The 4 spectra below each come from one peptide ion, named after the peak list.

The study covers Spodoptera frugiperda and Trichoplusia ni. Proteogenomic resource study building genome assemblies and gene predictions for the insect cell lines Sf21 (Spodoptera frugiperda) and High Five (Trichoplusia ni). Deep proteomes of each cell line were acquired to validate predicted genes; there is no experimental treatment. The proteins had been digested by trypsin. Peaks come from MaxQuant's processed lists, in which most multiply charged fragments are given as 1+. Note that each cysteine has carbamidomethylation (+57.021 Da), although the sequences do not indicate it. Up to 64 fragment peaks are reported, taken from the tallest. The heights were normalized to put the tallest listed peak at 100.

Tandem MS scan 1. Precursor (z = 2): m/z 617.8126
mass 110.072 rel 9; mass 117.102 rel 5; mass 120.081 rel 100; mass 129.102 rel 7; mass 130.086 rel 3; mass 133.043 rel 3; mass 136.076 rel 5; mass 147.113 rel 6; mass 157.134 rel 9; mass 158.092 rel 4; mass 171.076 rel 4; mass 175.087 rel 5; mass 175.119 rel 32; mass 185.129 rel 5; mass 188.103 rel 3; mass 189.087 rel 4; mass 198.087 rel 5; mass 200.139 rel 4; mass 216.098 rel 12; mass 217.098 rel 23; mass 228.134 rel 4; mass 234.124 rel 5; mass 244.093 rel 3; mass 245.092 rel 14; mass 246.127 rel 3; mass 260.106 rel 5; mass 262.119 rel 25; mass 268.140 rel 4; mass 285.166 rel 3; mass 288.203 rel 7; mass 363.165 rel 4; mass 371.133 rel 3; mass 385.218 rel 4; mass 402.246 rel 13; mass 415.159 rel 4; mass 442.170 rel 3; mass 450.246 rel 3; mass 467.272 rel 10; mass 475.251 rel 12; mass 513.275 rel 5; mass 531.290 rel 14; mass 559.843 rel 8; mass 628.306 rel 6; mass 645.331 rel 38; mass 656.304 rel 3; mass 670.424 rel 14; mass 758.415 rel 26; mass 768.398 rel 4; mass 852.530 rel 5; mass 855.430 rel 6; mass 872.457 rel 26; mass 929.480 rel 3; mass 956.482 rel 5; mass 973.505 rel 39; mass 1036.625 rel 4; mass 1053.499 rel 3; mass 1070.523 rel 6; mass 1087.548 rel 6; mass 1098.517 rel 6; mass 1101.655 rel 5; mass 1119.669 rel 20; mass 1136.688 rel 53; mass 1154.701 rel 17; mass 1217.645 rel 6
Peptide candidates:
#1 FNTNLNENLR: secure, 99%
What each peak is:
mass 110.072 rel 9 annotation unassigned; mass 117.102 rel 5 annotation unassigned; mass 120.081 rel 100 annotation F immonium; mass 129.102 rel 7 annotation unassigned; mass 130.086 rel 3 annotation unassigned; mass 133.043 rel 3 annotation unassigned; mass 136.076 rel 5 annotation unassigned; mass 147.113 rel 6 annotation unassigned; mass 157.134 rel 9 annotation unassigned; mass 158.092 rel 4 annotation y1-NH3; mass 171.076 rel 4 annotation unassigned; mass 175.087 rel 5 annotation unassigned; mass 175.119 rel 32 annotation y1; mass 185.129 rel 5 annotation unassigned; mass 188.103 rel 3 annotation NT-CO internal; mass 189.087 rel 4 annotation unassigned; mass 198.087 rel 5 annotation NT-H2O internal; mass 200.139 rel 4 annotation NL-CO internal; mass 216.098 rel 12 annotation NT internal; mass 217.098 rel 23 annotation unassigned; mass 228.134 rel 4 annotation NL internal; mass 234.124 rel 5 annotation a2; mass 244.093 rel 3 annotation NE internal; mass 245.092 rel 14 annotation b2-NH3; mass 246.127 rel 3 annotation unassigned; mass 260.106 rel 5 annotation unassigned; mass 262.119 rel 25 annotation b2; mass 268.140 rel 4 annotation unassigned; mass 285.166 rel 3 annotation unassigned; mass 288.203 rel 7 annotation y2; mass 363.165 rel 4 annotation b3; mass 371.133 rel 3 annotation unassigned; mass 385.218 rel 4 annotation y3-NH3; mass 402.246 rel 13 annotation y3; mass 415.159 rel 4 annotation unassigned; mass 442.170 rel 3 annotation unassigned; mass 450.246 rel 3 annotation unassigned; mass 467.272 rel 10 annotation unassigned; mass 475.251 rel 12 annotation unassigned; mass 513.275 rel 5 annotation y4-H2O; mass 531.290 rel 14 annotation y4; mass 559.843 rel 8 annotation unassigned; mass 628.306 rel 6 annotation y5-NH3; mass 645.331 rel 38 annotation y5; mass 656.304 rel 3 annotation unassigned; mass 670.424 rel 14 annotation unassigned; mass 758.415 rel 26 annotation y6; mass 768.398 rel 4 annotation unassigned; mass 852.530 rel 5 annotation unassigned; mass 855.430 rel 6 annotation y7-NH3; mass 872.457 rel 26 annotation y7; mass 929.480 rel 3 annotation unassigned; mass 956.482 rel 5 annotation y8-NH3; mass 973.505 rel 39 annotation y8; mass 1036.625 rel 4 annotation unassigned; mass 1053.499 rel 3 annotation unassigned; mass 1070.523 rel 6 annotation y9-NH3; mass 1087.548 rel 6 annotation y9; mass 1098.517 rel 6 annotation unassigned; mass 1101.655 rel 5 annotation unassigned; mass 1119.669 rel 20 annotation unassigned; mass 1136.688 rel 53 annotation unassigned; mass 1154.701 rel 17 annotation unassigned; mass 1217.645 rel 6 annotation unassigned

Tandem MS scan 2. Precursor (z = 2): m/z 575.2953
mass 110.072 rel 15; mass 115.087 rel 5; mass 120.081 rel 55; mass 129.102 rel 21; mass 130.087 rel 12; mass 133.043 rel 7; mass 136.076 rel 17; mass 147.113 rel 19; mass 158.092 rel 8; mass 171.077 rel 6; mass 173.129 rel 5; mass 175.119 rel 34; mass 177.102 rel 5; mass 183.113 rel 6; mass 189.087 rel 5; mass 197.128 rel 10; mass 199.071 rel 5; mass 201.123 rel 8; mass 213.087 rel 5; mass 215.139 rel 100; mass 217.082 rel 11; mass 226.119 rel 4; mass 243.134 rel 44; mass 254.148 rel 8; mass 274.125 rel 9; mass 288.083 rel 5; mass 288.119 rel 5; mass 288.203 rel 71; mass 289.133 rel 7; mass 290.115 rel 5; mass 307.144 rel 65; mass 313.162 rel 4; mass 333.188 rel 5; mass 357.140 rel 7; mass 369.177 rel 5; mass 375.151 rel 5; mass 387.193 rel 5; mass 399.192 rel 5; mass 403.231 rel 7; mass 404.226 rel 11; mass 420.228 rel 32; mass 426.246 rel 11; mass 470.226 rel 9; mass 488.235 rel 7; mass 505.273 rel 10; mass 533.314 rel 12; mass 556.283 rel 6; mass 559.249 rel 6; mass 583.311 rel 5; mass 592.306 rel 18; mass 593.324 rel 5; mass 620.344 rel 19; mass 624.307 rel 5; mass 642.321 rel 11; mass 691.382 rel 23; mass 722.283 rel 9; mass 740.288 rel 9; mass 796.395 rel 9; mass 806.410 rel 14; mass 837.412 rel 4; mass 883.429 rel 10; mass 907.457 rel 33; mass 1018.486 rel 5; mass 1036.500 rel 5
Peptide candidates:
#1 LETDASLLCK: secure, 99%
What each peak is:
mass 110.072 rel 15 annotation unassigned; mass 115.087 rel 5 annotation unassigned; mass 120.081 rel 55 annotation unassigned; mass 129.102 rel 21 annotation y1-H2O; mass 130.087 rel 12 annotation y1-NH3; mass 133.043 rel 7 annotation C(cam) immonium; mass 136.076 rel 17 annotation unassigned; mass 147.113 rel 19 annotation y1; mass 158.092 rel 8 annotation unassigned; mass 171.077 rel 6 annotation unassigned; mass 173.129 rel 5 annotation SL-CO internal; mass 175.119 rel 34 annotation unassigned; mass 177.102 rel 5 annotation unassigned; mass 183.113 rel 6 annotation SL-H2O internal; mass 189.087 rel 5 annotation TD-CO internal; mass 197.128 rel 10 annotation unassigned; mass 199.071 rel 5 annotation TD-H2O internal; mass 201.123 rel 8 annotation SL internal; mass 213.087 rel 5 annotation unassigned; mass 215.139 rel 100 annotation a2; mass 217.082 rel 11 annotation TD internal; mass 226.119 rel 4 annotation unassigned; mass 243.134 rel 44 annotation b2; mass 254.148 rel 8 annotation unassigned; mass 274.125 rel 9 annotation LC internal; mass 288.083 rel 5 annotation unassigned; mass 288.119 rel 5 annotation TDA internal; mass 288.203 rel 71 annotation unassigned; mass 289.133 rel 7 annotation y2-H2O; mass 290.115 rel 5 annotation y2-NH3; mass 307.144 rel 65 annotation y2; mass 313.162 rel 4 annotation unassigned; mass 333.188 rel 5 annotation unassigned; mass 357.140 rel 7 annotation unassigned; mass 369.177 rel 5 annotation unassigned; mass 375.151 rel 5 annotation TDAS internal; mass 387.193 rel 5 annotation unassigned; mass 399.192 rel 5 annotation unassigned; mass 403.231 rel 7 annotation unassigned; mass 404.226 rel 11 annotation unassigned; mass 420.228 rel 32 annotation y3; mass 426.246 rel 11 annotation unassigned; mass 470.226 rel 9 annotation unassigned; mass 488.235 rel 7 annotation unassigned; mass 505.273 rel 10 annotation unassigned; mass 533.314 rel 12 annotation y4; mass 556.283 rel 6 annotation unassigned; mass 559.249 rel 6 annotation unassigned; mass 583.311 rel 5 annotation unassigned; mass 592.306 rel 18 annotation unassigned; mass 593.324 rel 5 annotation unassigned; mass 620.344 rel 19 annotation y5; mass 624.307 rel 5 annotation unassigned; mass 642.321 rel 11 annotation unassigned; mass 691.382 rel 23 annotation y6; mass 722.283 rel 9 annotation unassigned; mass 740.288 rel 9 annotation unassigned; mass 796.395 rel 9 annotation unassigned; mass 806.410 rel 14 annotation y7; mass 837.412 rel 4 annotation unassigned; mass 883.429 rel 10 annotation unassigned; mass 907.457 rel 33 annotation y8; mass 1018.486 rel 5 annotation y9-H2O; mass 1036.500 rel 5 annotation y9

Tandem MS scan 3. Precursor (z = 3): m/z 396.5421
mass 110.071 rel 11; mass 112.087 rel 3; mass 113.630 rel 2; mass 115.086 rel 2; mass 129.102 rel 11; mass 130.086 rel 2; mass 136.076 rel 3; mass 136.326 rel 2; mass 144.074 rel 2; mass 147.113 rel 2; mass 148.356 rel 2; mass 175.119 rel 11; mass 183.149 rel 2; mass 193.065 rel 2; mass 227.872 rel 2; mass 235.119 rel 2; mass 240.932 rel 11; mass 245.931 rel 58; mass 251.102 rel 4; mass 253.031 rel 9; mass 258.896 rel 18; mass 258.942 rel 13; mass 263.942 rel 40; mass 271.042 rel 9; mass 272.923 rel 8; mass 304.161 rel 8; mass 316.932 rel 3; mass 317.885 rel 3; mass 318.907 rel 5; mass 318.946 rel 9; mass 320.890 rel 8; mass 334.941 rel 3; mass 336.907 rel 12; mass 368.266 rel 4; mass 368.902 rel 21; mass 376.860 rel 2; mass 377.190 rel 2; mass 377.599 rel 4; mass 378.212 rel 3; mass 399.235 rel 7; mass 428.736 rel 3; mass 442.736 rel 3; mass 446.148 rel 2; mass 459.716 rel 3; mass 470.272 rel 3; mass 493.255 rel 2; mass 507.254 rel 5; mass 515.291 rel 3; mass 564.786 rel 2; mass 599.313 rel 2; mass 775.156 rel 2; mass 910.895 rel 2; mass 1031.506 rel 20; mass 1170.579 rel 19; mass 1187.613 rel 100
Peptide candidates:
#1 RLEAEREER: probable, 90%
What each peak is:
mass 110.071 rel 11 annotation unassigned; mass 112.087 rel 3 annotation R-NH3 immonium; mass 113.630 rel 2 annotation unassigned; mass 115.086 rel 2 annotation unassigned; mass 129.102 rel 11 annotation unassigned; mass 130.086 rel 2 annotation unassigned; mass 136.076 rel 3 annotation unassigned; mass 136.326 rel 2 annotation unassigned; mass 144.074 rel 2 annotation unassigned; mass 147.113 rel 2 annotation unassigned; mass 148.356 rel 2 annotation unassigned; mass 175.119 rel 11 annotation y1; mass 183.149 rel 2 annotation unassigned; mass 193.065 rel 2 annotation unassigned; mass 227.872 rel 2 annotation unassigned; mass 235.119 rel 2 annotation unassigned; mass 240.932 rel 11 annotation unassigned; mass 245.931 rel 58 annotation unassigned; mass 251.102 rel 4 annotation unassigned; mass 253.031 rel 9 annotation unassigned; mass 258.896 rel 18 annotation unassigned; mass 258.942 rel 13 annotation unassigned; mass 263.942 rel 40 annotation unassigned; mass 271.042 rel 9 annotation unassigned; mass 272.923 rel 8 annotation unassigned; mass 304.161 rel 8 annotation y2; mass 316.932 rel 3 annotation unassigned; mass 317.885 rel 3 annotation unassigned; mass 318.907 rel 5 annotation unassigned; mass 318.946 rel 9 annotation unassigned; mass 320.890 rel 8 annotation unassigned; mass 334.941 rel 3 annotation unassigned; mass 336.907 rel 12 annotation unassigned; mass 368.266 rel 4 annotation unassigned; mass 368.902 rel 21 annotation unassigned; mass 376.860 rel 2 annotation unassigned; mass 377.190 rel 2 annotation unassigned; mass 377.599 rel 4 annotation unassigned; mass 378.212 rel 3 annotation b6++; mass 399.235 rel 7 annotation b3; mass 428.736 rel 3 annotation unassigned; mass 442.736 rel 3 annotation b7++; mass 446.148 rel 2 annotation unassigned; mass 459.716 rel 3 annotation y7++; mass 470.272 rel 3 annotation b4; mass 493.255 rel 2 annotation unassigned; mass 507.254 rel 5 annotation b8++; mass 515.291 rel 3 annotation unassigned; mass 564.786 rel 2 annotation unassigned; mass 599.313 rel 2 annotation b5; mass 775.156 rel 2 annotation unassigned; mass 910.895 rel 2 annotation unassigned; mass 1031.506 rel 20 annotation y8; mass 1170.579 rel 19 annotation unassigned; mass 1187.613 rel 100 annotation parent

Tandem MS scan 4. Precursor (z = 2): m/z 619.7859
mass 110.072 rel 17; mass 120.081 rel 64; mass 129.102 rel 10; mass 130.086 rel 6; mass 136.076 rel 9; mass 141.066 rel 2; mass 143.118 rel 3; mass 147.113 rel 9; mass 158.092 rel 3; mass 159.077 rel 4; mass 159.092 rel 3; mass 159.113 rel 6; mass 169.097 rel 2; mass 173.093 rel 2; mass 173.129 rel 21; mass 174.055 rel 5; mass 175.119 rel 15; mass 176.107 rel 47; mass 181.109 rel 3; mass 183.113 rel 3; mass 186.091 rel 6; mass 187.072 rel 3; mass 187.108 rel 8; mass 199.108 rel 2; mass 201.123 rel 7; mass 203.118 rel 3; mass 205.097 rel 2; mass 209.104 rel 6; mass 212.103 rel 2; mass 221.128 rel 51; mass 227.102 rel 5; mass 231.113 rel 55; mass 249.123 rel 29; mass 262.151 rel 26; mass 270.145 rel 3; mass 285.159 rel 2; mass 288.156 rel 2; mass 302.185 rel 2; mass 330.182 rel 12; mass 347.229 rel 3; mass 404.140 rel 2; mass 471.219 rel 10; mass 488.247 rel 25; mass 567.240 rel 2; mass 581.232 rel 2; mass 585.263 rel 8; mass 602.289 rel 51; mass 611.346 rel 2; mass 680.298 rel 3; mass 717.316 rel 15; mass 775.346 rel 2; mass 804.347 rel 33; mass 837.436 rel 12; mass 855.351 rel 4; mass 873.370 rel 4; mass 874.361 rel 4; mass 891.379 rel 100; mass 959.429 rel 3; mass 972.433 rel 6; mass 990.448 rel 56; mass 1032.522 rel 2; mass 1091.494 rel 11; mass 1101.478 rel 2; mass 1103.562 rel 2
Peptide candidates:
#1 FTVSSDNPESR: secure, 99%
What each peak is:
mass 110.072 rel 17 annotation unassigned; mass 120.081 rel 64 annotation F immonium; mass 129.102 rel 10 annotation unassigned; mass 130.086 rel 6 annotation unassigned; mass 136.076 rel 9 annotation unassigned; mass 141.066 rel 2 annotation unassigned; mass 143.118 rel 3 annotation unassigned; mass 147.113 rel 9 annotation unassigned; mass 158.092 rel 3 annotation y1-NH3; mass 159.077 rel 4 annotation unassigned; mass 159.092 rel 3 annotation unassigned; mass 159.113 rel 6 annotation VS-CO internal; mass 169.097 rel 2 annotation VS-H2O internal; mass 173.093 rel 2 annotation unassigned; mass 173.129 rel 21 annotation TV-CO internal; mass 174.055 rel 5 annotation unassigned; mass 175.119 rel 15 annotation y1; mass 176.107 rel 47 annotation unassigned; mass 181.109 rel 3 annotation unassigned; mass 183.113 rel 3 annotation TV-H2O internal; mass 186.091 rel 6 annotation unassigned; mass 187.072 rel 3 annotation unassigned; mass 187.108 rel 8 annotation VS internal; mass 199.108 rel 2 annotation PE-CO internal; mass 201.123 rel 7 annotation TV internal; mass 203.118 rel 3 annotation unassigned; mass 205.097 rel 2 annotation unassigned; mass 209.104 rel 6 annotation unassigned; mass 212.103 rel 2 annotation NP internal; mass 221.128 rel 51 annotation a2; mass 227.102 rel 5 annotation PE internal; mass 231.113 rel 55 annotation b2-H2O; mass 249.123 rel 29 annotation b2; mass 262.151 rel 26 annotation y2; mass 270.145 rel 3 annotation TVS-H2O internal; mass 285.159 rel 2 annotation unassigned; mass 288.156 rel 2 annotation TVS internal; mass 302.185 rel 2 annotation unassigned; mass 330.182 rel 12 annotation b3-H2O; mass 347.229 rel 3 annotation unassigned; mass 404.140 rel 2 annotation SSDN internal; mass 471.219 rel 10 annotation y4-NH3; mass 488.247 rel 25 annotation y4; mass 567.240 rel 2 annotation unassigned; mass 581.232 rel 2 annotation unassigned; mass 585.263 rel 8 annotation y5-NH3; mass 602.289 rel 51 annotation y5; mass 611.346 rel 2 annotation unassigned; mass 680.298 rel 3 annotation unassigned; mass 717.316 rel 15 annotation y6; mass 775.346 rel 2 annotation unassigned; mass 804.347 rel 33 annotation y7; mass 837.436 rel 12 annotation unassigned; mass 855.351 rel 4 annotation unassigned; mass 873.370 rel 4 annotation y8-H2O; mass 874.361 rel 4 annotation y8-NH3; mass 891.379 rel 100 annotation y8; mass 959.429 rel 3 annotation unassigned; mass 972.433 rel 6 annotation y9-H2O; mass 990.448 rel 56 annotation y9; mass 1032.522 rel 2 annotation unassigned; mass 1091.494 rel 11 annotation y10; mass 1101.478 rel 2 annotation unassigned; mass 1103.562 rel 2 annotation unassigned